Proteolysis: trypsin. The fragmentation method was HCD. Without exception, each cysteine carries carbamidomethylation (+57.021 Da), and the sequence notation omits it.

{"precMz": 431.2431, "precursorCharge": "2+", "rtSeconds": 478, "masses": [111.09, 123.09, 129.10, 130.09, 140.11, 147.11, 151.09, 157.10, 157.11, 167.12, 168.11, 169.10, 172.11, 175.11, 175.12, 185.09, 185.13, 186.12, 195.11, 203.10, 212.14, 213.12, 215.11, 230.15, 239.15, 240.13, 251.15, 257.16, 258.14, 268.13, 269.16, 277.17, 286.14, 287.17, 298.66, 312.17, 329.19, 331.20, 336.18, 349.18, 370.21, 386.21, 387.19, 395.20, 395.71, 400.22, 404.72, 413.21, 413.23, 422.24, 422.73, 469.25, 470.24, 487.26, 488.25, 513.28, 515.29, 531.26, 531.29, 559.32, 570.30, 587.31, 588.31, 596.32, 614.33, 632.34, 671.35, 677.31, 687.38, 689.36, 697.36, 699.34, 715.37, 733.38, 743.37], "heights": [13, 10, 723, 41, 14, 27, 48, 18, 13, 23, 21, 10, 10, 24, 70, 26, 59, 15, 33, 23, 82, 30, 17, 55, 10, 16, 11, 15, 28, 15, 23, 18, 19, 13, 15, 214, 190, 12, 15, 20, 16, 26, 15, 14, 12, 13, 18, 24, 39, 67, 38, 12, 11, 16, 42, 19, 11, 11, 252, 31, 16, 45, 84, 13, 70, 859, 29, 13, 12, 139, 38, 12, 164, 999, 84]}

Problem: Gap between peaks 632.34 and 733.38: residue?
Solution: The separation is 101.04, consistent with threonine (T) at residue mass 101.05.

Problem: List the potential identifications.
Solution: KTTTTPGR
Match confidence: firm, 99%

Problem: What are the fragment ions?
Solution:
157.11 → y1-H2O
175.11 → TT-CO internal
175.12 → y1
185.09 → TT-H2O internal
203.10 → TT internal
212.14 → b2-H2O
213.12 → b2-NH3
215.11 → y2-NH3
230.15 → b2
258.14 → b5-H2O++
312.17 → y3-NH3
329.19 → y3
331.20 → b3
422.24 → p-H2O++
422.73 → p-NH3++
513.28 → y5-H2O
515.29 → b5-H2O
531.29 → y5
614.33 → y6-H2O
632.34 → y6
715.37 → y7-H2O
733.38 → y7

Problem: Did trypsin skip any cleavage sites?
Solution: Yes; the enzyme missed 1, after K1.

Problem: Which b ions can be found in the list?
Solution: b2 and b3.